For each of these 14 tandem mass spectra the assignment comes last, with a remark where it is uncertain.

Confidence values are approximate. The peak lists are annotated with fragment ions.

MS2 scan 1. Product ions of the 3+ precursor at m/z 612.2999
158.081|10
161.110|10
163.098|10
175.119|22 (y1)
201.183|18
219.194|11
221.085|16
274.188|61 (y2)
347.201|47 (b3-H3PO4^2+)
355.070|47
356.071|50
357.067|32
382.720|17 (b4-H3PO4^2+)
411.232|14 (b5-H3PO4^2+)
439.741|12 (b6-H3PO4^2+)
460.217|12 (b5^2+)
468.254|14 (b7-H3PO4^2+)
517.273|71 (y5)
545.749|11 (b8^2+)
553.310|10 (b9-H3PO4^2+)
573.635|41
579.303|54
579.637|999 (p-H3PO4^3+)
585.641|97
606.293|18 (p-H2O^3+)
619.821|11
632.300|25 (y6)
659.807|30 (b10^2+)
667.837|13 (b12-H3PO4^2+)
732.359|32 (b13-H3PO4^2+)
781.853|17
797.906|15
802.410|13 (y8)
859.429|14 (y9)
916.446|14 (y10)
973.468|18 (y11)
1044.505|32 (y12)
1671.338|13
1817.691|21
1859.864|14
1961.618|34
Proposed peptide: (+304.21)-RYS(+79.97)AGGGGLDGGEVR - high, 99%

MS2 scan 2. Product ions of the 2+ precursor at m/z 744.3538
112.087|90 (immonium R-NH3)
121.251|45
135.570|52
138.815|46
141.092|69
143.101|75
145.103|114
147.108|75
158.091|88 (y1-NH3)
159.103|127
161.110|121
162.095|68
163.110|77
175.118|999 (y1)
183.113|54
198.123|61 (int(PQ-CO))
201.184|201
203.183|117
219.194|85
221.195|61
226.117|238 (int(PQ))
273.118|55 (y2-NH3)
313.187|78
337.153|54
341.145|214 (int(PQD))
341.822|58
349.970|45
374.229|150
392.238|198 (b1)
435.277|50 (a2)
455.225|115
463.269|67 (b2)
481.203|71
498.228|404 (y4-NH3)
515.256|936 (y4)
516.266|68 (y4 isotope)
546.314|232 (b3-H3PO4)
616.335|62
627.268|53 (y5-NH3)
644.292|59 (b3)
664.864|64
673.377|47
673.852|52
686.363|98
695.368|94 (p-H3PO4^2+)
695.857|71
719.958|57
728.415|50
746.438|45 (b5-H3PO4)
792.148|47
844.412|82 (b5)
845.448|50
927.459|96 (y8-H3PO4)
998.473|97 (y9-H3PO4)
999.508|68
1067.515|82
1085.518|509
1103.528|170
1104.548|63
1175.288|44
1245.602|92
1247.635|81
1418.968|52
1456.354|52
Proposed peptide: (+304.21)-SAT(+79.97)VTEPQDR - fairly high, 95%

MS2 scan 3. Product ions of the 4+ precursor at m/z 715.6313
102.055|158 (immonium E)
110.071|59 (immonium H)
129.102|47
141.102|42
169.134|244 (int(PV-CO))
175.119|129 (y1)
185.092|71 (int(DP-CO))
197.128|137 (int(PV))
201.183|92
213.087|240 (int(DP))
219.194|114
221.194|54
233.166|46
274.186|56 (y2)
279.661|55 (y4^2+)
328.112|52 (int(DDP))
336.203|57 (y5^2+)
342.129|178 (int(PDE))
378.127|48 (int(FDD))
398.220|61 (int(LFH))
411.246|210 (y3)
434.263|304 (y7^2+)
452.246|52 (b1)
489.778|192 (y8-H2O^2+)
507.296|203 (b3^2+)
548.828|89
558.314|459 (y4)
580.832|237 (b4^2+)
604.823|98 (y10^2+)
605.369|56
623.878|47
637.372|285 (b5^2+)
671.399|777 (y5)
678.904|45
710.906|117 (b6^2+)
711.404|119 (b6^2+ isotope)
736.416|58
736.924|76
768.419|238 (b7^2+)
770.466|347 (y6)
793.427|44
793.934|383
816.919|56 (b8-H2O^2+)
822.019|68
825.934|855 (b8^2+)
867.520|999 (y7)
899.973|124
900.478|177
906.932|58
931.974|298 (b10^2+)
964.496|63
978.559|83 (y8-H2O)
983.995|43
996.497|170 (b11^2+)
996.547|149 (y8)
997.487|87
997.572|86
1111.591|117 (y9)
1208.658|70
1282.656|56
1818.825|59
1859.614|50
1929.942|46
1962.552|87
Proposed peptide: (+304.21)-M(+15.99)K(+304.21)EFLFDDPDEPVLFHVR as its M+1 isotope - high, 99%

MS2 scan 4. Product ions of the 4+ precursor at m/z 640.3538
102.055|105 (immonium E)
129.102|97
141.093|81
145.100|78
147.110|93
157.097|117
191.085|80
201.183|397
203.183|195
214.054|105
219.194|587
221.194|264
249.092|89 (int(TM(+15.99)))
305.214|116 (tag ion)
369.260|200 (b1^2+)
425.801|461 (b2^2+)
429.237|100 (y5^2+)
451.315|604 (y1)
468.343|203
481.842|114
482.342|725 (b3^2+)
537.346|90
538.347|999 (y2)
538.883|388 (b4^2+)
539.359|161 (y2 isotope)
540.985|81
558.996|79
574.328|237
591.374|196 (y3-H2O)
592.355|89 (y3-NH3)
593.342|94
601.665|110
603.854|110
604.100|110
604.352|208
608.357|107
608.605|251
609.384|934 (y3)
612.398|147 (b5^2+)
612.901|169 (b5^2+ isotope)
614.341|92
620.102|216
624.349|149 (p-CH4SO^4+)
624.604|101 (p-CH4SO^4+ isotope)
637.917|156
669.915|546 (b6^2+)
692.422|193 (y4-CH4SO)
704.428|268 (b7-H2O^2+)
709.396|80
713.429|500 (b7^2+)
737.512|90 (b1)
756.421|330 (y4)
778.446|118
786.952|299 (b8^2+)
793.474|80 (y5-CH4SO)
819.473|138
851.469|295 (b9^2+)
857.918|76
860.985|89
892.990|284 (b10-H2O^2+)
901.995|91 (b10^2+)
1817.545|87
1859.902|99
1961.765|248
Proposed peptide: (+304.21)-K(+304.21)LILM(+15.99)DSM(+15.99)ETM(+15.99)ASK(+304.21) - high, 99%

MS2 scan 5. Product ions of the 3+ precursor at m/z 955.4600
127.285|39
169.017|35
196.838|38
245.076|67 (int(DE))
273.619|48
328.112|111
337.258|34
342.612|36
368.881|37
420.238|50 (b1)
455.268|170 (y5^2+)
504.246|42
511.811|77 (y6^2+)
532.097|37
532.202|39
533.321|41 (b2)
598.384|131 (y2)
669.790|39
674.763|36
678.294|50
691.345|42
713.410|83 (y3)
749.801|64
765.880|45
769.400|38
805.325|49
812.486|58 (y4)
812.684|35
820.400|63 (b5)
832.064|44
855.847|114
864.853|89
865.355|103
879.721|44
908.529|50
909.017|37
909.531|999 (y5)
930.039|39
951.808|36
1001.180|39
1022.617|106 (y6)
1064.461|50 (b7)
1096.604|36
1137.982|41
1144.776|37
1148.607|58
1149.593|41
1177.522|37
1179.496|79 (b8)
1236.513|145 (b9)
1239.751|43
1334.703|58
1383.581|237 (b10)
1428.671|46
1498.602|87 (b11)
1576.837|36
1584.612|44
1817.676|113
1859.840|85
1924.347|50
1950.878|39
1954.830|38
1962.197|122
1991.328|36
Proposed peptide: (+304.21)-DLDGDEDDGFDETLIPVDFK(+304.21) as its M+1 isotope - high, 99%

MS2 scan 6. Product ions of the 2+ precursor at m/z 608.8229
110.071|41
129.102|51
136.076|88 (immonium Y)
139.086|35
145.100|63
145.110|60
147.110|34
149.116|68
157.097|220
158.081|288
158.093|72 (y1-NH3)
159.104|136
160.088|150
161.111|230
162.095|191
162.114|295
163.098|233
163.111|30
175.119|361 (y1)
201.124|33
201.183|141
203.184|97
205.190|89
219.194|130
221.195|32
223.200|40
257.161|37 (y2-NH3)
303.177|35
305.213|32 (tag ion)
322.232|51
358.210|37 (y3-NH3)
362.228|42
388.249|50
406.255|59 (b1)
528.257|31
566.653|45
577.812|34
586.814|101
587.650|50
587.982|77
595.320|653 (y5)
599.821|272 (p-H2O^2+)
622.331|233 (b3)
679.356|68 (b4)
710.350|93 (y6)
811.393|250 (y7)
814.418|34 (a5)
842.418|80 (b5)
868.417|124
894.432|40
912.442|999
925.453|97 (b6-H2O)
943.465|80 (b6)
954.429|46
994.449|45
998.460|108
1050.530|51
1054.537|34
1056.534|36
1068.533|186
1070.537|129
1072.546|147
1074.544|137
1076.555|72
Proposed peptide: (+304.21)-TTDGYTVR - high, 99%

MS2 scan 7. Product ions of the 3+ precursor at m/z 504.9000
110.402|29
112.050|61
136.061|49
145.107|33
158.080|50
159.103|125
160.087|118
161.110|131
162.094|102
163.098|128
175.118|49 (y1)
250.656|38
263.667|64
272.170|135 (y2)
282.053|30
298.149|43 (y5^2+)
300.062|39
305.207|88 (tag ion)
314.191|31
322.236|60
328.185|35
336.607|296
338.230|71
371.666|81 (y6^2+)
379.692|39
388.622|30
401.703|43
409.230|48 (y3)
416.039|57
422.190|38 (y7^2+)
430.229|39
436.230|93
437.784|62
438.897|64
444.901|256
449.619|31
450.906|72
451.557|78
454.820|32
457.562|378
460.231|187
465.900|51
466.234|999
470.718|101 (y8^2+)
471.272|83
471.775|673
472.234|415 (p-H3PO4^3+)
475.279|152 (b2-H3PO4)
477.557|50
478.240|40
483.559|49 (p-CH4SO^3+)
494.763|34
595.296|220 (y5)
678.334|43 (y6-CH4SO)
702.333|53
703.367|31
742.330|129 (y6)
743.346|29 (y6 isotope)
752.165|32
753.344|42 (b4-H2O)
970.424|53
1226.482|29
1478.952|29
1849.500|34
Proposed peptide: (+304.21)-TS(+79.97)PTM(+15.99)GEHPR - medium, 80%; (+304.21)-T(+79.97)SPTM(+15.99)GEHPR - very low, 20%

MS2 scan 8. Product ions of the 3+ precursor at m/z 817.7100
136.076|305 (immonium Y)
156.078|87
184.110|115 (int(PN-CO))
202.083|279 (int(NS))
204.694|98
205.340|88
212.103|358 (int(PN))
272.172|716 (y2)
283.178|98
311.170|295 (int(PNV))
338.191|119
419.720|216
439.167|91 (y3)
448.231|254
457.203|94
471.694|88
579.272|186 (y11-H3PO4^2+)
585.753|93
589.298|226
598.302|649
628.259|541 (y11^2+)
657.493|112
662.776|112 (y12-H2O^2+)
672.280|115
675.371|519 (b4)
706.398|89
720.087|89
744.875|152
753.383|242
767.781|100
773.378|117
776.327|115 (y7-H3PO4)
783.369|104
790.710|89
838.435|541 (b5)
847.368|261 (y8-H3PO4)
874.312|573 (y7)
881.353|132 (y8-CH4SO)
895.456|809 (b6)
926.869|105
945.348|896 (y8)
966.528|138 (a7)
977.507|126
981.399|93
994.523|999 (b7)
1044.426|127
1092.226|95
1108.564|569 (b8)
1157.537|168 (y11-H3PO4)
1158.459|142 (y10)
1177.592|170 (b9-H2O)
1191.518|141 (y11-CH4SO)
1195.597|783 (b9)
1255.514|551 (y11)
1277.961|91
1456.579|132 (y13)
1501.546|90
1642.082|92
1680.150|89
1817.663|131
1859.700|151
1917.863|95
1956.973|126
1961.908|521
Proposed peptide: (+304.21)-AANNYGVNSPNVASNM(+15.99)SS(+79.97)PR as its M+1 isotope - fairly high, 90%; (+304.21)-AANNYGVNSPNVASNM(+15.99)S(+79.97)SPR as its M+1 isotope - very low, 5%

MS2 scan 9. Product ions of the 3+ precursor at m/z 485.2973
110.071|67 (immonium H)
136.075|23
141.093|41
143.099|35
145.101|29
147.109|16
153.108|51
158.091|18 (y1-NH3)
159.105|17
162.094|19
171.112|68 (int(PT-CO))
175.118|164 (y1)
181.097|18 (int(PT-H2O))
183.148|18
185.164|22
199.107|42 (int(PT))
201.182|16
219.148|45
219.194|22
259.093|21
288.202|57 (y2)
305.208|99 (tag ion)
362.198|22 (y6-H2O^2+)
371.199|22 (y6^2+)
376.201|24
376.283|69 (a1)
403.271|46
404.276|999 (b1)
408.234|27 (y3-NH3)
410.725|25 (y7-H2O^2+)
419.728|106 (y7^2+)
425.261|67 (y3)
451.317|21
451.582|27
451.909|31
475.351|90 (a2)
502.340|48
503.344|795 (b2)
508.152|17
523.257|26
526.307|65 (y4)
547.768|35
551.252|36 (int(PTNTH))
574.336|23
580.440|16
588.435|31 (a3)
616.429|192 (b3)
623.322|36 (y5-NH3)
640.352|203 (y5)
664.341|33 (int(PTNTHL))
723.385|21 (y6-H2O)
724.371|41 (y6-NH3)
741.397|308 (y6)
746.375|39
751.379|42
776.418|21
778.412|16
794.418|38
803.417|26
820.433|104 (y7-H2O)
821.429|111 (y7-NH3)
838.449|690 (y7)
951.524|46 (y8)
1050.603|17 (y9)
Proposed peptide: (+304.21)-VVLPTNTHLR - high, 99%

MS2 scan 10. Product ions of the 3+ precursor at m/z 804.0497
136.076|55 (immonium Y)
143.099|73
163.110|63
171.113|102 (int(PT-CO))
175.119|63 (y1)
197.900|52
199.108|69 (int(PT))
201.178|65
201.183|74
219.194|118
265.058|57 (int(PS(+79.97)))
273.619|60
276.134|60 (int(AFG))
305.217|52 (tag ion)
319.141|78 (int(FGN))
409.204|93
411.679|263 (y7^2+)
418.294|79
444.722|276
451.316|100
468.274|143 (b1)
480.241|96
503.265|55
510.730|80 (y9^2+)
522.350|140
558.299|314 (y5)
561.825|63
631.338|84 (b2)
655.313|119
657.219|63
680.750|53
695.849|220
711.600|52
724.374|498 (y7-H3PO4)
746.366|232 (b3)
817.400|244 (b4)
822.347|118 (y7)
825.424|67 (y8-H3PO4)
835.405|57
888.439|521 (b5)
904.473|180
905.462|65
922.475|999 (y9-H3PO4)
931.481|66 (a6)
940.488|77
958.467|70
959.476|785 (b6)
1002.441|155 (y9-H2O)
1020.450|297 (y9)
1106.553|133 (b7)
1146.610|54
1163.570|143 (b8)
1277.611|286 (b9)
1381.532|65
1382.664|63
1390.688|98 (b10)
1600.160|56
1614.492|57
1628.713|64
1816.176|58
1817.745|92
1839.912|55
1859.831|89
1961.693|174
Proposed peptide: (+304.21)-YYDAAAFGNLPTPS(+79.97)PTANR - high, 98%

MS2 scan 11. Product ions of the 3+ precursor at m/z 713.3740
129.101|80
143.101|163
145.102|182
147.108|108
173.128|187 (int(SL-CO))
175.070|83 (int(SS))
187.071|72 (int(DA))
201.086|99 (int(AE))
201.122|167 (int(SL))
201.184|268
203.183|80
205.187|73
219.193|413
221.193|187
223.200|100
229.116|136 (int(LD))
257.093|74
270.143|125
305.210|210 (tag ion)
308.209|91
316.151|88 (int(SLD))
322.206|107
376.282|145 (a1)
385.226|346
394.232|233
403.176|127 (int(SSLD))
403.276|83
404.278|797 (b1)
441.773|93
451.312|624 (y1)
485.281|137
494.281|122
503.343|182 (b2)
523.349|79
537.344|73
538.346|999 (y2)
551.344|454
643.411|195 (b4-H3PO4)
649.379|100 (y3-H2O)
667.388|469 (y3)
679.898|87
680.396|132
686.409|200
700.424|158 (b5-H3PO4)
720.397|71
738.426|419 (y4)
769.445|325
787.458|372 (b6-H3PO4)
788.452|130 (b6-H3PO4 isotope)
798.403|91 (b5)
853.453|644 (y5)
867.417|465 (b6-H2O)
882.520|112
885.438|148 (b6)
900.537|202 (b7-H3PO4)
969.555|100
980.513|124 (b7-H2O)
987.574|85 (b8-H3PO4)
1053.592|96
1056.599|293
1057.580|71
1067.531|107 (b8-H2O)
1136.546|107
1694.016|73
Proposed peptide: (+304.21)-VVS(+79.97)AGSLSSLDAESK(+304.21) - high, 99%

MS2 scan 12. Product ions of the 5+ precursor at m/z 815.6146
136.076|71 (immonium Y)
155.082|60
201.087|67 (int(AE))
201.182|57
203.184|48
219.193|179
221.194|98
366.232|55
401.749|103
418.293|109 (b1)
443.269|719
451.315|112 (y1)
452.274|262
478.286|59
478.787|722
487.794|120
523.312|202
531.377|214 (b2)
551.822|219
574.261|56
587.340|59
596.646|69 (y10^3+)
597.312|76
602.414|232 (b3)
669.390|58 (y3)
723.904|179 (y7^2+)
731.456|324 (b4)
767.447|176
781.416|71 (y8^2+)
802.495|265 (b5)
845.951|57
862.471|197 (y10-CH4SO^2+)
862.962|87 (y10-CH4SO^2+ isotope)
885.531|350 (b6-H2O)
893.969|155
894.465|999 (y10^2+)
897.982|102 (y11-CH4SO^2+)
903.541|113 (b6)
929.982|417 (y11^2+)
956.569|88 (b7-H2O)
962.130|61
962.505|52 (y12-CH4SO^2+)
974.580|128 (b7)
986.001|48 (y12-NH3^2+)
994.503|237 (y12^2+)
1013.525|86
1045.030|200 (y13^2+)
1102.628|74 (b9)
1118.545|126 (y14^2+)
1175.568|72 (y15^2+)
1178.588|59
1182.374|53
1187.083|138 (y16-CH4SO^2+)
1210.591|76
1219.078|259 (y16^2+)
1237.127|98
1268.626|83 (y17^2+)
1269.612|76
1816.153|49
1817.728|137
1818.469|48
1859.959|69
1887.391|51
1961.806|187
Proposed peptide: (+304.21)-LLAEATAAGAGSGYVSNM(+15.99)TEAPEDSK(+304.21)EEAM(+15.99)K(+304.21) as its M+1 isotope - high, 99%

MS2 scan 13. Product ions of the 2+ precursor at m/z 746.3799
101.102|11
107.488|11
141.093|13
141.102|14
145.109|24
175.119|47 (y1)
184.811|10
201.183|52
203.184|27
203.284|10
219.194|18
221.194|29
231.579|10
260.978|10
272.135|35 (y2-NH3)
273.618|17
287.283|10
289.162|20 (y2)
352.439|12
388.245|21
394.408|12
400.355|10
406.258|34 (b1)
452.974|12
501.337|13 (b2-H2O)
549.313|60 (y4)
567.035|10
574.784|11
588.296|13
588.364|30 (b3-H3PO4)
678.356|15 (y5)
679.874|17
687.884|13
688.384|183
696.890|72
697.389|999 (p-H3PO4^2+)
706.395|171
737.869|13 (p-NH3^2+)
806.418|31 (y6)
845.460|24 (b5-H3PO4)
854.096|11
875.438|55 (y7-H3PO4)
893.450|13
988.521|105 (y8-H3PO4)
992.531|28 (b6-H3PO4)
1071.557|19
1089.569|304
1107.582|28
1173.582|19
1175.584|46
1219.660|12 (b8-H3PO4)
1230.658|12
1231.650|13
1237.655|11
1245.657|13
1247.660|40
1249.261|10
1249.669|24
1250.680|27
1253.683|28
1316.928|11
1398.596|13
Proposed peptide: (+304.21)-TLS(+79.97)QEFINR - fairly high, 90%; (+304.21)-T(+79.97)LSQEFINR - very low, 5%

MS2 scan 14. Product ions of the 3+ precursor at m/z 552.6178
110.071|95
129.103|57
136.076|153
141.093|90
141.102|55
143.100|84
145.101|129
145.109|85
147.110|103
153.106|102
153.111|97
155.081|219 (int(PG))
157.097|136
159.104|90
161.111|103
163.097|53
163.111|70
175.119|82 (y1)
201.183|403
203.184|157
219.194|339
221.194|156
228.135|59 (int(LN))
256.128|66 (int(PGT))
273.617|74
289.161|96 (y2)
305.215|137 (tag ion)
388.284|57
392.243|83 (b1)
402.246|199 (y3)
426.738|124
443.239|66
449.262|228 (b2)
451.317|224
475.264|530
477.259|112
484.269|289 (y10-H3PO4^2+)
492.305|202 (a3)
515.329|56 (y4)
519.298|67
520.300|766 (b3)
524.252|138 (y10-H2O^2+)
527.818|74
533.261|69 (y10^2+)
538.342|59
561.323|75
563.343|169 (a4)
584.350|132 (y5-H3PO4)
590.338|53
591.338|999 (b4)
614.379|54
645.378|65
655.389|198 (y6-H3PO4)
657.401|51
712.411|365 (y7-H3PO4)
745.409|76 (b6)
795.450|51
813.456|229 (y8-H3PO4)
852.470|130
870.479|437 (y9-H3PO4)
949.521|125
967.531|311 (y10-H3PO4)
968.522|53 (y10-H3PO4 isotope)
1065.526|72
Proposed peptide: (+304.21)-SGAAPGTGAS(+79.97)LLNR - high, 99%

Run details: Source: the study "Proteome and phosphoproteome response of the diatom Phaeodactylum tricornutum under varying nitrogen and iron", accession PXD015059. The sample analysed here came from Phaeodactylum tricornutum. The spectra were recorded on LTQ Orbitrap Velos.